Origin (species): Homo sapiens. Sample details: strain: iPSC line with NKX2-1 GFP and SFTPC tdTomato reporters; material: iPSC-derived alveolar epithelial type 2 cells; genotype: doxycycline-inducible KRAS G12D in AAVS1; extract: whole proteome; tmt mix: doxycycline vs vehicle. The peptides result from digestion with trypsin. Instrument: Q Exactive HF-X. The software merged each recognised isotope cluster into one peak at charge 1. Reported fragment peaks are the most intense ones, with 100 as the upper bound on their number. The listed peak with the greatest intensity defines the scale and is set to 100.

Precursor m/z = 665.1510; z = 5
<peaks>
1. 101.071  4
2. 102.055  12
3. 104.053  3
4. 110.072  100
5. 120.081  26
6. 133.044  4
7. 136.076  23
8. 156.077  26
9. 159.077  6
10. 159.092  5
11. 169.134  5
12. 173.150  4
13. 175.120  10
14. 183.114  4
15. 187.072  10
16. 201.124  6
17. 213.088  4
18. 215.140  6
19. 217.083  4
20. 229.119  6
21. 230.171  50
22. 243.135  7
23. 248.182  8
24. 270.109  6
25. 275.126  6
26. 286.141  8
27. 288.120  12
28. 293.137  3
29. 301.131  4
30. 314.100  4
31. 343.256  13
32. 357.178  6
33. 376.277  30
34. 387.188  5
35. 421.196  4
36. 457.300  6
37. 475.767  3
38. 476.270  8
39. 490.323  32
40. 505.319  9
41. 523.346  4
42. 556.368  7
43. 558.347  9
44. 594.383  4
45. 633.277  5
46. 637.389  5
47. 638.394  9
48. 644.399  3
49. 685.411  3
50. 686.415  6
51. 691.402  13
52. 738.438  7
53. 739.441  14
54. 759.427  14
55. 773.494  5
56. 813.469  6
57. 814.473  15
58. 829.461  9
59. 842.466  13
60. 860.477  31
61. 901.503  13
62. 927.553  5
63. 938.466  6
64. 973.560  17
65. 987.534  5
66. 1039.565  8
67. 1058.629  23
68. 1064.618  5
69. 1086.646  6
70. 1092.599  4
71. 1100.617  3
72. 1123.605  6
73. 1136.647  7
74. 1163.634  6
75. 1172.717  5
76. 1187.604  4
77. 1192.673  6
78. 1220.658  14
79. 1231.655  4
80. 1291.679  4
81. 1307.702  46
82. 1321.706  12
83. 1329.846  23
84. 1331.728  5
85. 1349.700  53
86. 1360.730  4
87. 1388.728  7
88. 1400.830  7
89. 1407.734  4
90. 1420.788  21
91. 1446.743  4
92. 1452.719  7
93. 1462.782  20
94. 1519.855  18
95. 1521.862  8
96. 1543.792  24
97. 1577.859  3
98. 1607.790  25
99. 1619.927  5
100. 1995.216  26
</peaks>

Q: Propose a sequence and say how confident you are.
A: [TMT6plex]-IFPGDTILETGEVIPPM[Oxidation]K[TMT6plex]EFPDQHH (99%)

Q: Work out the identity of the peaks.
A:
immonium H	110.07
cleaved tag	230.17
b2	490.32
b6	860.48
immonium F	120.08
y1	156.08
y11	1607.79
y11-CH4SO	1543.79
b7	973.56
b5	759.43
b1	343.26
b6-H2O	842.47
immonium E	102.06
ETG internal	288.12
GEV internal	286.14
y2-H2O	275.13
PGD internal	270.11
b8	1086.65
GDTI internal	387.19
y5	633.28
y10-CH4SO	1446.74
y3	421.20
immonium Q	101.07
immonium M	104.05
y2	293.14
b4	644.40

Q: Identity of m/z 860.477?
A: Peak at m/z 860.477, assigned b6: the first 6 residues (IFPGDT), charge 1+.